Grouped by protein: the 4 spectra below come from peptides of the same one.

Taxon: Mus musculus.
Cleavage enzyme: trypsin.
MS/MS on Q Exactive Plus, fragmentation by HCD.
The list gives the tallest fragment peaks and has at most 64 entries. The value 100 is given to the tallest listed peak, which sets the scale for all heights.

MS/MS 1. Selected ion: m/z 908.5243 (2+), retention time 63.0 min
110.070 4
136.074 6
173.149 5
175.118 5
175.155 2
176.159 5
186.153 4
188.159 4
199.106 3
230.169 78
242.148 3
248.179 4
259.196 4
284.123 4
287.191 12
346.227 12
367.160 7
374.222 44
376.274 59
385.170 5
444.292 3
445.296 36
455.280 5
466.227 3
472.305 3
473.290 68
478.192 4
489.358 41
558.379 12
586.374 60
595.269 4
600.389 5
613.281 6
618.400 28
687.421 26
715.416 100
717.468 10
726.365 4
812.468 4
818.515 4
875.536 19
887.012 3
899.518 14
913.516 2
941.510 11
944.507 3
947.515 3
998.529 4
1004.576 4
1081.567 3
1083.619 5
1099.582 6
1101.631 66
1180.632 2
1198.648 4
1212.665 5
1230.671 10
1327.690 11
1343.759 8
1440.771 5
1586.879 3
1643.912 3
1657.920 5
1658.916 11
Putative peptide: [+229.1629]-GSVLEPEGTVEIK[+229.1629] [99%]
Labelled peaks: tag ion (230.169) | a1 (259.196) | internal PEG (284.123) | b1 (287.191) | a2 (346.227) | b2 (374.222) | y1 (376.274) | internal PEGT (385.170) | a3 (445.296) | b3-H2O (455.280) | b3 (473.290) | y2 (489.358) | a4 (558.379) | b4 (586.374) | y3-H2O (600.389) | internal PEGTVE (613.281) | y3 (618.400) | a5 (687.421) | b5 (715.416) | y4 (717.468) | b6 (812.468) | y5 (818.515) | y6 (875.536) | precursor-H2O 2+ (899.518) | a7 (913.516) | b7 (941.510) | b8 (998.529) | y7 (1004.576) | b9-H2O (1081.567) | y8-H2O (1083.619) | b9 (1099.582) | y8 (1101.631) | b10-H2O (1180.632) | b10 (1198.648) | y9-H2O (1212.665) | y9 (1230.671) | b11 (1327.690) | y10 (1343.759) | b12 (1440.771)

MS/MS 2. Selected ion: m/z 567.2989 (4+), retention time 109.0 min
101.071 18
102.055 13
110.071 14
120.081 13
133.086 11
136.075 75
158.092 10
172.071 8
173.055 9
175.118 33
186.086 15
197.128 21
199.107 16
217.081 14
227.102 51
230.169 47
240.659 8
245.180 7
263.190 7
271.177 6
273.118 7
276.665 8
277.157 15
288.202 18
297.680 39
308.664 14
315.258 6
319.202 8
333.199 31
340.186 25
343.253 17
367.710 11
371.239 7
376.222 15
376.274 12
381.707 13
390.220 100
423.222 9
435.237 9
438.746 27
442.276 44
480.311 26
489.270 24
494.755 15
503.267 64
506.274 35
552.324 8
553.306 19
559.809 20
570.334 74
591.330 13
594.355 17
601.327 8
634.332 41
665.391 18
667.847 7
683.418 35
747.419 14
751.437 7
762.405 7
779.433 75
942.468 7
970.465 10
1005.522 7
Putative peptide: [+229.1629]-IHNANPELTDGQIQAM[+15.9949]LR [99%]
Labelled peaks: immonium Q (101.071) | immonium E (102.055) | immonium H (110.071) | y1-NH3 (158.092) | internal DG (173.055) | y1 (175.118) | internal NA (186.086) | internal PE-CO (199.107) | internal TD (217.081) | internal PE (227.102) | tag ion (230.169) | b2 2+ (240.659) | y2-NH3 (271.177) | y2 (288.202) | b3 2+ (297.680) | a1 (315.258) | b4 2+ (333.199) | internal PEL (340.186) | b1 (343.253) | y3-CH4SO (371.239) | b5-NH3 2+ (381.707) | b5 2+ (390.220) | y3 (435.237) | b6 2+ (438.746) | y4-CH4SO (442.276) | b2 (480.311) | b7-NH3 2+ (494.755) | b7 2+ (503.267) | y4 (506.274) | b8 2+ (559.809) | y5-CH4SO (570.334) | b3 (594.355) | b9-H2O 2+ (601.327) | y5 (634.332) | b4 (665.391) | b10 2+ (667.847) | y6-CH4SO (683.418) | y6 (747.419) | a5 (751.437) | b5-NH3 (762.405) | b5 (779.433) | b7 (1005.522)

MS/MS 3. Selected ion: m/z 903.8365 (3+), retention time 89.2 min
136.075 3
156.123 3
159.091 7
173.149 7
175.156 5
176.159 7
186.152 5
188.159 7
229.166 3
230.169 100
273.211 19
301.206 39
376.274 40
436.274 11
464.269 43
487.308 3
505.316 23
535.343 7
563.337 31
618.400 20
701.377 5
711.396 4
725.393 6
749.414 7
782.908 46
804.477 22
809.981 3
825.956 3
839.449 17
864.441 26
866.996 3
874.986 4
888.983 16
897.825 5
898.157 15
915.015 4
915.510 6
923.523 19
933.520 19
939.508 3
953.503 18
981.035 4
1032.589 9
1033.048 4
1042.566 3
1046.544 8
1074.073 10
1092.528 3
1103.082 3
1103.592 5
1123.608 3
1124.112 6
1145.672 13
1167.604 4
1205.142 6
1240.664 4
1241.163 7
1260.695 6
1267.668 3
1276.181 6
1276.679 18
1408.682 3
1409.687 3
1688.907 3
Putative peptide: [+229.1629]-AYVWDNNK[+229.1629]DLVEWLEK[+229.1629] [90%]
Labelled peaks: immonium Y (136.075) | immonium W (159.091) | tag ion (230.169) | a1 (273.211) | b1 (301.206) | y1 (376.274) | a2 (436.274) | b2 (464.269) | y2-H2O (487.308) | y2 (505.316) | a3 (535.343) | b3 (563.337) | y3 (618.400) | internal DNNK[+229.1629] (701.377) | b8 2+ (725.393) | b4 (749.414) | b9 2+ (782.908) | y4 (804.477) | b10 2+ (839.449) | b5 (864.441) | b11 2+ (888.983) | precursor-H2O 3+ (897.825) | precursor-NH3 3+ (898.157) | y11-NH3 2+ (915.015) | y5-H2O (915.510) | y11 2+ (923.523) | y5 (933.520) | b12 2+ (953.503) | y12 2+ (981.035) | y6 (1032.589) | b13 2+ (1046.544) | y13 2+ (1074.073) | b7 (1092.528) | b14 2+ (1103.082) | b14 2+ iso1 (1103.592) | y14 2+ (1123.608) | y14 2+ iso1 (1124.112) | y7 (1145.672) | b15 2+ (1167.604) | y15 2+ (1205.142) | y8 (1260.695)

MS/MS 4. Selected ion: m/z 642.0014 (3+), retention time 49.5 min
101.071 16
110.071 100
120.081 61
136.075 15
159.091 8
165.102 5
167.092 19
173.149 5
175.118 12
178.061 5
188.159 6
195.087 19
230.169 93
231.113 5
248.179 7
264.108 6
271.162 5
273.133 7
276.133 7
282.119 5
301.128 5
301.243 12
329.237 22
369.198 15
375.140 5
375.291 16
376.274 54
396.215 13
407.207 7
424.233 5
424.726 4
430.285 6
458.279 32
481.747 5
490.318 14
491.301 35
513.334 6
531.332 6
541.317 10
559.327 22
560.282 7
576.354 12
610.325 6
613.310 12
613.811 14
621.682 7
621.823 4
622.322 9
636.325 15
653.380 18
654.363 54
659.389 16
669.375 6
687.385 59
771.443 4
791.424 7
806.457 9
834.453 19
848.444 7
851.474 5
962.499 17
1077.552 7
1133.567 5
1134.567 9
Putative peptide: [+229.1629]-VETQFQNGHYDK[+229.1629] [99%]
Labelled peaks: immonium Q (101.071) | immonium H (110.071) | immonium F (120.081) | immonium Y (136.075) | internal GH-CO (167.092) | internal GH (195.087) | tag ion (230.169) | internal HY-CO (273.133) | internal QF (276.133) | internal HY (301.128) | a1 (301.243) | b1 (329.237) | y1 (376.274) | y4 2+ (396.215) | y5 2+ (424.726) | a2 (430.285) | b2 (458.279) | y6 2+ (481.747) | y2 (491.301) | a3 (531.332) | b3-H2O (541.317) | b3 (559.327) | precursor-NH3 3+ (636.325) | y3 (654.363) | a4 (659.389) | b4-H2O (669.375) | b4 (687.385) | y4 (791.424) | a5 (806.457) | b5 (834.453) | y5 (848.444) | precursor 2+ (962.499) | b8 (1133.567)

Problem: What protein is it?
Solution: Acetyl-CoA carboxylase 1 (Acaca, Q5SWU9).